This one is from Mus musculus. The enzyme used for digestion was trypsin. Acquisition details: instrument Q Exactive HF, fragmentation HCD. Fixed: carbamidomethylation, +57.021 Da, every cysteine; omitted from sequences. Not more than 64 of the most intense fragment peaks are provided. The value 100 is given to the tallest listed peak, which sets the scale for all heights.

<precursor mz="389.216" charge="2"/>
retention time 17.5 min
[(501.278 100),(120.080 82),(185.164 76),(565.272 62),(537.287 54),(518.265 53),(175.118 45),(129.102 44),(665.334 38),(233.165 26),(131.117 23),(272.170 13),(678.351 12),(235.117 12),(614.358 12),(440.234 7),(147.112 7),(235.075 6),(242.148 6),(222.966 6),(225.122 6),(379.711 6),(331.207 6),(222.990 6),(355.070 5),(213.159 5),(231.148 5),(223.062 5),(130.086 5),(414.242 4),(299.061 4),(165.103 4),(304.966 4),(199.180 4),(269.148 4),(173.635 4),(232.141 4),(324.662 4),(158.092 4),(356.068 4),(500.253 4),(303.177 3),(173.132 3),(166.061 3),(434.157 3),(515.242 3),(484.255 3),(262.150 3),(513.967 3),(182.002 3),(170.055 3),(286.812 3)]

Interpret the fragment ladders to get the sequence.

The neutral mass is 776.417 Da for the 2+ precursor at m/z 389.216.

For the y series, read from the C-terminus and start from water plus a proton (19.018):
y1 175.118: +156.100 = R
y2 232.141: +57.023 = G
y3 331.207: +99.066 = V
y5 565.272: +234.065 = perhaps M(+15.99) + S (order unknown)
y6 678.351: +113.079 = L/I
The last y ion falls 99.07 short of MH+, which corresponds to V

Result: VL{234.065}VGR, incomplete where a mass is shown. Mass does not tell L from I, so L stands for either.

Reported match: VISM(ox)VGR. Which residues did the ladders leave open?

234.065: SM(ox), 234.067 by calculation
The peptide's calculated mass is 776.421 Da.

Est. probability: 98%
Peak assignments: 158.092 -> y1-NH3, 175.118 -> y1, 185.164 -> a2, 213.159 -> b2, 232.141 -> y2, 331.207 -> y3, 414.242 -> y4-CH4SO, 501.278 -> y5-CH4SO, 565.272 -> y5, 614.358 -> y6-CH4SO, 678.351 -> y6